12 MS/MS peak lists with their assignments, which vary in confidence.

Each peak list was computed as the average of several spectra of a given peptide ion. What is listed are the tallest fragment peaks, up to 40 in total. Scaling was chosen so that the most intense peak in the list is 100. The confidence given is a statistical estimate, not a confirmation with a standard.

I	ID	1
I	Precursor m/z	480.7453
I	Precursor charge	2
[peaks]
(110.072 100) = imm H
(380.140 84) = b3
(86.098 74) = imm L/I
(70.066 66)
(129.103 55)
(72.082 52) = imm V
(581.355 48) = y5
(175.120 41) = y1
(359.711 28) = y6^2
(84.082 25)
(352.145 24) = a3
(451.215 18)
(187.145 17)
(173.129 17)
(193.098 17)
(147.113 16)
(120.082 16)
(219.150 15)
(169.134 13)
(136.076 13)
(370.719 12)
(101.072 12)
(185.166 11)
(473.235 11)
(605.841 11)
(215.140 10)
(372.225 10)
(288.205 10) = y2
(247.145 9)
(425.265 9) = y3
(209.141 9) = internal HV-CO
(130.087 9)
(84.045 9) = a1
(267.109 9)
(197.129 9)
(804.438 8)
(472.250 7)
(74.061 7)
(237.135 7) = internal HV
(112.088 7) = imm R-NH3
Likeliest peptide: E(pyro)MHVGHLR [99%]

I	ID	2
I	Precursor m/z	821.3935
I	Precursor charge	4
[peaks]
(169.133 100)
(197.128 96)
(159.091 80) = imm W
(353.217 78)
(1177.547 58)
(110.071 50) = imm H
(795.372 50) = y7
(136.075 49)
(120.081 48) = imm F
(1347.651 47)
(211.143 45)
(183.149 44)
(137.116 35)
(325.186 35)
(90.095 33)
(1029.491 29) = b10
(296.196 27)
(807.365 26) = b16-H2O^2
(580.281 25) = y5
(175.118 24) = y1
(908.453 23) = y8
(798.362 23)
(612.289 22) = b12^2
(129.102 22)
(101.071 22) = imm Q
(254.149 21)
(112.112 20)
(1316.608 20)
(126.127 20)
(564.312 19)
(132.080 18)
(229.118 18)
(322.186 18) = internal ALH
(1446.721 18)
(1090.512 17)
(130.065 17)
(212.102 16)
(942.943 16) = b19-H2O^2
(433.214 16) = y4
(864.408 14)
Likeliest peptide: EASNRAESALHGFSSSIASAWNTLSQFGSNR [60%]; another sequence or form [40%]

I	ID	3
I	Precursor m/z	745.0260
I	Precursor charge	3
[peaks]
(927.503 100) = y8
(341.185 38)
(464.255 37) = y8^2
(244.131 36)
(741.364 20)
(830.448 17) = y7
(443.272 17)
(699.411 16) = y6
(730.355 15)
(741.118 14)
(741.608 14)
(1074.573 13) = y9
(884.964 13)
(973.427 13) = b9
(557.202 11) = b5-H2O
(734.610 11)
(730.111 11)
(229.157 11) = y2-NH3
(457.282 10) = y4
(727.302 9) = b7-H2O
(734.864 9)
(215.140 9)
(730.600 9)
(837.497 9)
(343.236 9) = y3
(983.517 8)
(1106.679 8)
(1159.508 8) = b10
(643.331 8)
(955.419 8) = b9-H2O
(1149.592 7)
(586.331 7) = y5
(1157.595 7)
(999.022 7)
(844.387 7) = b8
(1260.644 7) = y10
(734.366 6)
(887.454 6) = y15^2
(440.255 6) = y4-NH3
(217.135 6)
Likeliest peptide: EGSWDLGVEWFPMLENPVK [99%]

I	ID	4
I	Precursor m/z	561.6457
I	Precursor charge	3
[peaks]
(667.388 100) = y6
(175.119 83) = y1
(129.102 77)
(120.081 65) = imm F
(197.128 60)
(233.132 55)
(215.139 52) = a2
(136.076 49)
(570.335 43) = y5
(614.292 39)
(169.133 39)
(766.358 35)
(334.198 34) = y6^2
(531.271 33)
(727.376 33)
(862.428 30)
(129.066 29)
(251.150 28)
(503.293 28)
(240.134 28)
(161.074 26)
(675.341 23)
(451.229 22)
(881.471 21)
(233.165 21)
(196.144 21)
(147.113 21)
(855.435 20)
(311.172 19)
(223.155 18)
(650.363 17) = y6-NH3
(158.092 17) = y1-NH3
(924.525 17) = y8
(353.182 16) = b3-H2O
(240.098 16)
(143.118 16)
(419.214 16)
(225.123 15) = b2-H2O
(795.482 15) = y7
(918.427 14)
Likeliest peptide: EIQQFIEKPPGQLR [90%]

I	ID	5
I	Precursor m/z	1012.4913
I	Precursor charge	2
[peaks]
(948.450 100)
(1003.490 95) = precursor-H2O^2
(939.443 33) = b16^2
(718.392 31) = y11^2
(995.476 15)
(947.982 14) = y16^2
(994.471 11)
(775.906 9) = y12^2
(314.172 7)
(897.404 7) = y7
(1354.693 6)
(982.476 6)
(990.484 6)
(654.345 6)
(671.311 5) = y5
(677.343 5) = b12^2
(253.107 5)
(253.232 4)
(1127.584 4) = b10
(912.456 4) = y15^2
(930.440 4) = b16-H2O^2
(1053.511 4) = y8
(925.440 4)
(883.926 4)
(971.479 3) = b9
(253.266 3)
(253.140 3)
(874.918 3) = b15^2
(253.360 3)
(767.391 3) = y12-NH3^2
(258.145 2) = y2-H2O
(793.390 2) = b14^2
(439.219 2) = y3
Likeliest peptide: EASGEDLLRRPEMTYEK [99%]

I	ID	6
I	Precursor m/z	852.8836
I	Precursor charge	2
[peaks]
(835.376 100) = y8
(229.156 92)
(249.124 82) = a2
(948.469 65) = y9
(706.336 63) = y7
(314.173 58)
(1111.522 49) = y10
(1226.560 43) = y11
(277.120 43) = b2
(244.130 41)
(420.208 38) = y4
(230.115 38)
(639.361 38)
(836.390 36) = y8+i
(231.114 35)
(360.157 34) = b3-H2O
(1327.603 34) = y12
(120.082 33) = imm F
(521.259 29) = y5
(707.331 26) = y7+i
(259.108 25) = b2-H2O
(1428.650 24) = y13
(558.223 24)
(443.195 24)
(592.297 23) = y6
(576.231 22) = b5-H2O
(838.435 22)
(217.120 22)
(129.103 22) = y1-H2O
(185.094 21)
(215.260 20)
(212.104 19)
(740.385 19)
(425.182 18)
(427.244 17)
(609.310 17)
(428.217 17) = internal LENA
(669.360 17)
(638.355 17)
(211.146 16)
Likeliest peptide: EFTTDYLENATSGEK [99%]

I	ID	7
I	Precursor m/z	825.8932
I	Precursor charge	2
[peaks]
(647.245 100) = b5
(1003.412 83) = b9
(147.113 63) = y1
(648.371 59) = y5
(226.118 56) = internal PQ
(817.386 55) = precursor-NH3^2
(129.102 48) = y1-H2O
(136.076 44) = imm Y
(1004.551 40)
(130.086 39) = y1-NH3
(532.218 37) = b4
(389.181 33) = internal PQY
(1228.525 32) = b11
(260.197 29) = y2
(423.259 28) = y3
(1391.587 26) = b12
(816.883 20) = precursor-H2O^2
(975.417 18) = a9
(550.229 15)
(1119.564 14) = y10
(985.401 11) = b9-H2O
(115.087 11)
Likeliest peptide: ERMDN(deam)GEGLPQYIK [90%]

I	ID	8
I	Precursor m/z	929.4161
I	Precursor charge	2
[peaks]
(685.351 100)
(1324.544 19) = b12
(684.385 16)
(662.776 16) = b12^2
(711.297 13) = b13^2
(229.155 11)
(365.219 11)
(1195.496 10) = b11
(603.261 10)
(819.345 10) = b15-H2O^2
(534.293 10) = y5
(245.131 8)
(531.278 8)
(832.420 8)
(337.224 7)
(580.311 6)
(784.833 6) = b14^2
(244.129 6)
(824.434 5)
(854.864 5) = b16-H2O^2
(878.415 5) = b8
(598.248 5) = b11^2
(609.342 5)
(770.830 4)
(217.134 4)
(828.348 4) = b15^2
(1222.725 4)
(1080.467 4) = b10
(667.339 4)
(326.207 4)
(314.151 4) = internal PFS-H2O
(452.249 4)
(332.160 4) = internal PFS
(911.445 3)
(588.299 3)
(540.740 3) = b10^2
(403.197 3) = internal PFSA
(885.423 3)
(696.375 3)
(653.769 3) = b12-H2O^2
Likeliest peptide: DTPAERHASDDEPFSAL [90%]

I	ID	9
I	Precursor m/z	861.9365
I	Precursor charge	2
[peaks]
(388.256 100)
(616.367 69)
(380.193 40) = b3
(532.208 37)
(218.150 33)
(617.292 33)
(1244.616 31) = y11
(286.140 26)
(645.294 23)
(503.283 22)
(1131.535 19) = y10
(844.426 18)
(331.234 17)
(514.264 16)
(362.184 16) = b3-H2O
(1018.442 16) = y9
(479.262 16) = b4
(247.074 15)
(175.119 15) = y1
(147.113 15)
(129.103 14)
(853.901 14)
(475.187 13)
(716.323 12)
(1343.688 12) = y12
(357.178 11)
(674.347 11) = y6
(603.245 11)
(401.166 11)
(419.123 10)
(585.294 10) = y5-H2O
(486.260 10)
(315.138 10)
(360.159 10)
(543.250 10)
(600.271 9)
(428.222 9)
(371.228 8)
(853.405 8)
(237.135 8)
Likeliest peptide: ELHVLLNDDAETPTR [90%]

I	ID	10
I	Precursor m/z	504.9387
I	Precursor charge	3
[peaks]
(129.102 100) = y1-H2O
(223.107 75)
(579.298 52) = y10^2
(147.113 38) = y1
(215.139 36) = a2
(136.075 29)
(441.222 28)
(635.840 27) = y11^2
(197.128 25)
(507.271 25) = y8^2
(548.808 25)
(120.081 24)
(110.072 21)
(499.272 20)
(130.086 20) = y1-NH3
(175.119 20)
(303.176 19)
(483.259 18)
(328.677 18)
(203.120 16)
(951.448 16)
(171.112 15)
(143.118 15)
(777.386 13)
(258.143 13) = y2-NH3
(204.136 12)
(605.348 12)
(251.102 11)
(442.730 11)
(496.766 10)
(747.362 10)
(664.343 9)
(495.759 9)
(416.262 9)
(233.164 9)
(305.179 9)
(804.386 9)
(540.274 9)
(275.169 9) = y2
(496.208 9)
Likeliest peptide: ELLGSPLRQDEQK [90%]

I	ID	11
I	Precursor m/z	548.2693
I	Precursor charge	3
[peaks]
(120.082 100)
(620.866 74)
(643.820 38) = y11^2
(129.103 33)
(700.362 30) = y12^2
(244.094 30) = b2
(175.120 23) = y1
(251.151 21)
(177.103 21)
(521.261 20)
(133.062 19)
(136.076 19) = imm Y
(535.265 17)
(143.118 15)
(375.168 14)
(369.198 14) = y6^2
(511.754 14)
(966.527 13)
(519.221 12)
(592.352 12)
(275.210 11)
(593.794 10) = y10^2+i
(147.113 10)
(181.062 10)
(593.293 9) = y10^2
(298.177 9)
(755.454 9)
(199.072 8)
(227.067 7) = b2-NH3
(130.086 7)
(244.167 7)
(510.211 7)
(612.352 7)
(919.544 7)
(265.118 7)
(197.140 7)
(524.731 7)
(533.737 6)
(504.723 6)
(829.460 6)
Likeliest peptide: DQITYVADRPGHDR [90%]

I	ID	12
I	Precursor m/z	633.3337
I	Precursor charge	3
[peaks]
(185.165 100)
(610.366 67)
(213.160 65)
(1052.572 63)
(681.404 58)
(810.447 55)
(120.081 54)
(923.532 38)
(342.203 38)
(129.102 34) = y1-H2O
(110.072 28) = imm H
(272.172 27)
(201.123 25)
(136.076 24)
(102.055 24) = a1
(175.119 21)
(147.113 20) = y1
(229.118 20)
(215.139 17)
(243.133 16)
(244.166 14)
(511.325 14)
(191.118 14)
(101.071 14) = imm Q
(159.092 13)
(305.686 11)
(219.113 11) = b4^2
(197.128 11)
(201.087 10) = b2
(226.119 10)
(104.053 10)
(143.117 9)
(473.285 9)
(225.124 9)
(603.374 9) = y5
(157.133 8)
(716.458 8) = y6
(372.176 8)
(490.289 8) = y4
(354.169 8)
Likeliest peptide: EAHVTGTASAEQLIETIK [90%]

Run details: The sample was obtained from Escherichia coli. Precursor fragmentation: HCD.